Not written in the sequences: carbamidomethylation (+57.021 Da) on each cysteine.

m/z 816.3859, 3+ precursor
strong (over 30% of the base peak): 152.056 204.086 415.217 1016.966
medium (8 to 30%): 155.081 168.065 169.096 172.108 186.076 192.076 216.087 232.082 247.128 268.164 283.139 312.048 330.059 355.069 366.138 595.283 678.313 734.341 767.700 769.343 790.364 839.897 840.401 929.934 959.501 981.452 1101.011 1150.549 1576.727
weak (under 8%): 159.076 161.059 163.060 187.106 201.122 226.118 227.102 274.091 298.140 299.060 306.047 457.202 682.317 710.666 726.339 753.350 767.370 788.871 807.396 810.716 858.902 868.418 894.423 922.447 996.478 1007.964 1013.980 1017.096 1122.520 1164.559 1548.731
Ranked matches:
  SSPGQPEAGPEGAQERPSQAAPAVE	possible, 60%
  something unlisted	possible, 40%
Fragment ions:
internal AGP 226.118
y2 247.128
internal PAV 268.164
internal PGQ 283.139
internal PEA 298.140
y4 415.217
b5 457.202
b20++ 981.452
b21-H2O++ 1007.964
b21++ 1016.966
b23++ 1101.011
b24++ 1150.549

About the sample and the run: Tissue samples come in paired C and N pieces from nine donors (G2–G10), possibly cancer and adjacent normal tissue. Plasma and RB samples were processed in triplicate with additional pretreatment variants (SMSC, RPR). The peptides come from proteins digested with trypsin. Precursors were fragmented using HCD.